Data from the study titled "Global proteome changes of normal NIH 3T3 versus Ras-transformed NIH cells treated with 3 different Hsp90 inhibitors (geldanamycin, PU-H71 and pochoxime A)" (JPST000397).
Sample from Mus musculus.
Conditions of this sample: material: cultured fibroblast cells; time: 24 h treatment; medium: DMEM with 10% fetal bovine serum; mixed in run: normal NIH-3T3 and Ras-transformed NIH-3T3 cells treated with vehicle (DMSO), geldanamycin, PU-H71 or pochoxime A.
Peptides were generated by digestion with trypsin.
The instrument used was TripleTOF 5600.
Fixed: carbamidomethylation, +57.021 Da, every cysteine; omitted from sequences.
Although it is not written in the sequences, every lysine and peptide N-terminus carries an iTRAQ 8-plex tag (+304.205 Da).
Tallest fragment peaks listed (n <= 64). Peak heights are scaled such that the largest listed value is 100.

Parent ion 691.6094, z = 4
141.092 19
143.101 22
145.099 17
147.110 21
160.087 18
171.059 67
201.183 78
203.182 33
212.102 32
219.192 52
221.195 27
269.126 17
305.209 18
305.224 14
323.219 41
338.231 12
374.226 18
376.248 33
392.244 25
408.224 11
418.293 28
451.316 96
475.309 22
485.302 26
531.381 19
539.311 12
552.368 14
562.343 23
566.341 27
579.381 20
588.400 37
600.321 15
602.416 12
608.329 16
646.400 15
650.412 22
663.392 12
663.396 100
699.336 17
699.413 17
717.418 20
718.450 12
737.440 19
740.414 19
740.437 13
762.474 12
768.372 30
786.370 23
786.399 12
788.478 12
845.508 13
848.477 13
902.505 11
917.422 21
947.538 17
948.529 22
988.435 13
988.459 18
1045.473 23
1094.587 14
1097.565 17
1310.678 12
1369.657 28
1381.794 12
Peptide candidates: {"SFCSMAGPNLIAIGSSESAQK": "near certain, 99%"}
PTMs: only the fixed ones
Molecular formula: C104[13C]14H195N31[15N]2O38S2
Monoisotopic mass: 2762.4193 Da
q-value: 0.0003
Taxon: Mus musculus
Peak identities:
269.126  int. GPN
392.244  b1
451.316  y1
539.311  b2
562.343  y2-NH3
579.381  y2
650.412  y3
699.336  b3
737.440  y4
768.372  b4-H2O
786.370  b4
848.477  y5-H2O
917.422  b5
988.459  b6
1045.473  b7
1097.565  y8
1369.657  b10